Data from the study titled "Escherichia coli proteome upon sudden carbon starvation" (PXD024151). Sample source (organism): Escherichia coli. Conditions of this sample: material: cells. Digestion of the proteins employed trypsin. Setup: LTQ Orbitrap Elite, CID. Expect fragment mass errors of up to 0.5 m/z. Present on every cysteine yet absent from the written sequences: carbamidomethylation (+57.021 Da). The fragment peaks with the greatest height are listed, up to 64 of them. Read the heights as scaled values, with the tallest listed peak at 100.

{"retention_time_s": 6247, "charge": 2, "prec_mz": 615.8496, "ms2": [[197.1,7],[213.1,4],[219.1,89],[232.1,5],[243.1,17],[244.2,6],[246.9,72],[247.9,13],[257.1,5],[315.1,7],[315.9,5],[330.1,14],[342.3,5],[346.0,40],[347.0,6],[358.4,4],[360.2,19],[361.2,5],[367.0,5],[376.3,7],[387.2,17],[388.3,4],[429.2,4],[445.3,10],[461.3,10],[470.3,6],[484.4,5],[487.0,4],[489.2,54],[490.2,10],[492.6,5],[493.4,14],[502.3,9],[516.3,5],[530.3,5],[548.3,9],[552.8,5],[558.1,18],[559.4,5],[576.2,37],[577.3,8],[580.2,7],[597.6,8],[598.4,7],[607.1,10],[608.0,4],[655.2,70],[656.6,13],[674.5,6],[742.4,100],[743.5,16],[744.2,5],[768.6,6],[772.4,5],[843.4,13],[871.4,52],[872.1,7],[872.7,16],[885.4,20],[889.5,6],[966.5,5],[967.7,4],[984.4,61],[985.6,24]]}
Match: FVLESPLVNGR (0.99)
Chemical formula: C56H91N15O16; Error: +6.4 ppm; Matched intensity: 71%; Cleavages seen: 7 of 10; From protein: Inner membrane protein YbbJ (ybbJ, P0AAS3); Taxon: Escherichia coli; Stretches of unproven order: F1-V2, P6-L7, G10-R11
Peak assignments: 742.4 is y7, 219.1 is a2, 246.9 is b2, 655.2 is y6, 984.4 is y9, 489.2 is b4, 871.4 is y8, 346.0 is y3, 576.2 is b5, 985.6 is y9 isotope, 885.4 is b8, 360.2 is b3, 558.1 is y5 or b5-H2O, 743.5 is y7 isotope, 607.1 is precursor-H2O++, 490.2 is b4 isotope, 445.3 is y4, 548.3 is a5, 577.3 is b5 isotope, 232.1 is y2, 361.2 is b3 isotope, 966.5 is y9-H2O, 342.3 is b3-H2O